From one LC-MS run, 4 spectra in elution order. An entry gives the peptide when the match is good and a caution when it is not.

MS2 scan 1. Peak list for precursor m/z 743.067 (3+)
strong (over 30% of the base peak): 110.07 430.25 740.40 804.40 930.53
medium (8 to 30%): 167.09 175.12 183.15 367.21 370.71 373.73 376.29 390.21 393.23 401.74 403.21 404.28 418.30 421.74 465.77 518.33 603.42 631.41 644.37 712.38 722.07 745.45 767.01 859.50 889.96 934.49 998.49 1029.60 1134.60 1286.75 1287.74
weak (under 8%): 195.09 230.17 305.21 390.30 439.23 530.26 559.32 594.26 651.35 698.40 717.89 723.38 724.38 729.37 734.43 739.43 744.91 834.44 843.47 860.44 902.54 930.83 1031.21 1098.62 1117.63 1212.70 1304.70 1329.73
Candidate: (tmtpro)-VNINGGAVSLGHPIGM(ox)SGAR
Reliability: very high
Elemental formula: C88[13C]7H160N28[15N]2O29S
Explained peaks: 110.07 (imm. H), 175.12 (y1), 305.21 (cleaved tag), 376.29 (a1), 390.21 (y4), 404.28 (b1), 518.33 (b2), 530.26 (y6-CH4SO), 594.26 (y6), 603.42 (a3), 631.41 (b3), 740.40 (y8-CH4SO), 745.45 (b4), 804.40 (y8), 859.50 (b6), 902.54 (a7), 930.53 (b7), 934.49 (y10-CH4SO), 998.49 (y10), 1029.60 (b8), 1098.62 (b9-H2O), 1134.60 (y12-CH4SO), 1212.70 (b10-NH3), 1286.75 (b11), 1304.70 (y14-CH4SO)

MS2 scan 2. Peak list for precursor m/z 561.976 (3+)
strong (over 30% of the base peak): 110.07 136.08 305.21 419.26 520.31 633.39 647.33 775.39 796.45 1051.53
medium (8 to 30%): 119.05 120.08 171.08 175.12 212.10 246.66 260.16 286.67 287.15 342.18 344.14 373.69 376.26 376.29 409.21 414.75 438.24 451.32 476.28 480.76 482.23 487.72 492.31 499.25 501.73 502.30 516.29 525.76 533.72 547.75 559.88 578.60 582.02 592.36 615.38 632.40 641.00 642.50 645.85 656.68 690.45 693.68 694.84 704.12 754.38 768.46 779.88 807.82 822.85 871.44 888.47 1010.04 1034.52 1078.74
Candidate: (tmtpro)-NTLYLQMNNLR
Reliability: very high
Elemental formula: C67[13C]7H123N19[15N]2O21S
Explained peaks: 136.08 (imm. Y), 175.12 (y1), 305.21 (cleaved tag), 342.18 (internal NNL), 419.26 (b1), 492.31 (a2), 499.25 (y4-NH3), 502.30 (b2-H2O), 516.29 (y4), 520.31 (b2), 615.38 (b3-H2O), 633.39 (b3), 647.33 (y5), 768.46 (a4), 775.39 (y6), 796.45 (b4), 871.44 (y7-NH3), 888.47 (y7), 1051.53 (y8)

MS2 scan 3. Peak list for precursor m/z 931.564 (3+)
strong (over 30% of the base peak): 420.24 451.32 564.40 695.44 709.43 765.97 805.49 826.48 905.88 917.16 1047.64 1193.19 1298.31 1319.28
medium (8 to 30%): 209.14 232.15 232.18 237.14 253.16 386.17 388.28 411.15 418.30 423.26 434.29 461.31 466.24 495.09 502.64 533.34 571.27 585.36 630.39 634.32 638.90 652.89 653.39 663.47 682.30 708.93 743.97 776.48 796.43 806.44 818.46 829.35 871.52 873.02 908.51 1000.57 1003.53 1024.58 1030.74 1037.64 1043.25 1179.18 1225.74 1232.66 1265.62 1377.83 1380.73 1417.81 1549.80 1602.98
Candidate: (tmtpro)-DIK(tmtpro)PQNLLVDPDTAVLK(tmtpro) at M+1
Reliability: moderate
Not ruled out: (tmtpro)-DLK(tmtpro)PQNLLINERGELK(tmtpro), very low
Explained peaks, taking the likeliest candidate: 420.24 (b1), 434.29 (y1-NH3), 451.32 (y1), 533.34 (b2), 564.40 (y2), 652.89 (b6++), 653.39 (b6++ isotope), 663.47 (y3), 709.43 (b7++), 765.97 (b8++), 873.02 (b10++), 1047.64 (y7)

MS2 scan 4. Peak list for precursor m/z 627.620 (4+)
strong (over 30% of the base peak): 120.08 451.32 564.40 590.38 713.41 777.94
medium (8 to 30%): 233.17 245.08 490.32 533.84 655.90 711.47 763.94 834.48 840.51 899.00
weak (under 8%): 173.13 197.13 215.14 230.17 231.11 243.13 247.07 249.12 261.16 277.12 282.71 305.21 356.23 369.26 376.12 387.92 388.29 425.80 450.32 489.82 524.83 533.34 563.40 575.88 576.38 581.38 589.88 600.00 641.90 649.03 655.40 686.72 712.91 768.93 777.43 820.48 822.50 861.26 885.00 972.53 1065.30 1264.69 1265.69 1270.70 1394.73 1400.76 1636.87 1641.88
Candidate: (tmtpro)-K(tmtpro)IESLMDEIEFLK(tmtpro)
Reliability: very high
Elemental formula: C96[13C]21H194N18[15N]6O32S
Explained peaks: 120.08 (imm. F), 215.14 (internal IE-CO), 233.17 (internal FL-CO), 243.13 (internal IE), 245.08 (internal DE), 247.07 (internal MD), 249.12 (internal EF-CO), 261.16 (internal FL), 277.12 (internal EF), 282.71 (y2++), 305.21 (cleaved tag), 369.26 (b1++), 376.12 (internal MDE), 425.80 (b2++), 451.32 (y1), 490.32 (b3++), 524.83 (b4-H2O++), 533.84 (b4++), 564.40 (y2), 581.38 (b5-H2O++), 590.38 (b5++), 655.90 (b6++), 711.47 (y3), 713.41 (b7++), 768.93 (b8-H2O++), 777.94 (b8++), 822.50 (y4-H2O), 834.48 (b9++), 840.51 (y4), 899.00 (b10++), 972.53 (b11++)

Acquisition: Source species: Homo sapiens. Recorded for this sample: run type: fraction series; material: spinal cord tissue; extract: high-pH reversed-phase peptide fraction; fraction: 06. Proteins were proteolysed with trypsin. Setup: Orbitrap Astral, HCD.